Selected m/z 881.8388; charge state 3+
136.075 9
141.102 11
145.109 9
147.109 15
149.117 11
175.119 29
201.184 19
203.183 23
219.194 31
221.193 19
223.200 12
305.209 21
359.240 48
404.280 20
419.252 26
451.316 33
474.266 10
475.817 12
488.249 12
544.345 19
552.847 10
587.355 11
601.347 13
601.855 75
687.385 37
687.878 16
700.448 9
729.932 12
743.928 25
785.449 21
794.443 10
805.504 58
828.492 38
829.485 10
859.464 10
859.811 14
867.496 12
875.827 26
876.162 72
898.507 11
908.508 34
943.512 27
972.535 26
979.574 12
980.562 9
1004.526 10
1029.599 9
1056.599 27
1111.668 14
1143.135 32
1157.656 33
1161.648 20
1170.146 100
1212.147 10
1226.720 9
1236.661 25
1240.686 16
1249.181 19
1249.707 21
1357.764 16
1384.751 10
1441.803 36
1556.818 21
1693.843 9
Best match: [iTRAQ8plex]-NVK[iTRAQ8plex]HDGNLTLDQIIDIAR (almost certain, 99%)
Elemental formula: C101[13C]14H195N33[15N]2O35 | Error: -0.7 ppm | Matched intensity: 50% | Bonds covered: 14 of 17 | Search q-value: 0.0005 | Source protein: 60S ribosomal protein L12 (PTTT1_LOCUS18237, A0A8J9TB18) | Residues: 96-113 | Measured neutral mass: 2642.495 Da | Residues whose order the peaks leave open: V2-K3, G6-N7, I16-A17
Peak labels: 175.119 y1 +R; 359.240 y3 +IA; 474.266 y4 +D; 587.355 y5 +I; 828.492 y7 +QI; 943.512 y8 +D; 1056.599 y9 +L; 1157.656 y10 +T; 1441.803 y13 +GNL; 1556.818 y14 +D; 419.252 b1 +[iTRAQ8plex]-N; 475.817 b3(2+) +VK[iTRAQ8plex]; 544.345 b4(2+) +H; 601.855 b5(2+) +D; 687.385 b7(2+) +GN; 743.928 b8(2+) +L; 794.443 b9(2+) +T; 908.508 b11(2+) +LD; 972.535 b12(2+) +Q; 1143.135 b15(2+) +IID; 785.449 b9-H2O(2+); 875.827 parent-H2O(3+); 876.162 parent-NH3(3+); 305.209 tag ion

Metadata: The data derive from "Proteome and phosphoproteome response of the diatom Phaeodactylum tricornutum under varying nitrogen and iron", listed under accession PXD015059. Sample from Phaeodactylum tricornutum. Enzymatic digestion was performed using trypsin. Instrument of acquisition: LTQ Orbitrap Velos.